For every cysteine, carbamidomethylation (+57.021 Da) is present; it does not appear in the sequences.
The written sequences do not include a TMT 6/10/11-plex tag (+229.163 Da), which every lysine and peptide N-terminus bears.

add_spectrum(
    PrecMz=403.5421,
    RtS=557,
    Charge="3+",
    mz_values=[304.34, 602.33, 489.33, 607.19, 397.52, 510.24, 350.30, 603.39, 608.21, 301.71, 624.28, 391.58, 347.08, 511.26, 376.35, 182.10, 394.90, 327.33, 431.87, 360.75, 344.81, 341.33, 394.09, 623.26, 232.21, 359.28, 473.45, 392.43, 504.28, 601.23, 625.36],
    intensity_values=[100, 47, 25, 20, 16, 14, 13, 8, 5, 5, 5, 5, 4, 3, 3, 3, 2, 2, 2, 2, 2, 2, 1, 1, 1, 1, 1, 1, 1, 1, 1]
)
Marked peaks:
mz,ion
304.34,y5^2
602.33,b4
489.33,b3 or b7^2
607.19,y5
397.52,prec-18^3
510.24,y4
350.30,b5^2
603.39,b4 isotope
608.21,y5 isotope
301.71,b4^2
347.08,y3
511.26,y4 isotope
431.87,b6^2
Match: SGDLPYDGR
Assignment confidence: high
PTMs: only the fixed ones
Monoisotopic mass: 1207.6036 Da
Precursor error: +0.7 ppm
Matched intensity: 88%
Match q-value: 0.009

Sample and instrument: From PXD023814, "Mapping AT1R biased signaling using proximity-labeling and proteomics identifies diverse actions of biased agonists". The origin of the sample is Homo sapiens. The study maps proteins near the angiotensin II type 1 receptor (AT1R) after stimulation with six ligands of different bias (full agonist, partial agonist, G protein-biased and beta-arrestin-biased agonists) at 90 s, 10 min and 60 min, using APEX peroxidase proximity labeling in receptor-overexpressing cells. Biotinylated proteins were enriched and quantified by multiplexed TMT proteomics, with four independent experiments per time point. The sample: material: cells (streptavidin-enriched proximity-labeled proteins); genotype: doxycycline-inducible AT1R-APEX overexpression; extract: biotin-streptavidin enrichment; method: TMT multiplexed labeling, Orbitrap. Protease used: trypsin. The spectra were recorded with CID fragmentation. The fragment scans are low resolution (about ±0.5 m/z).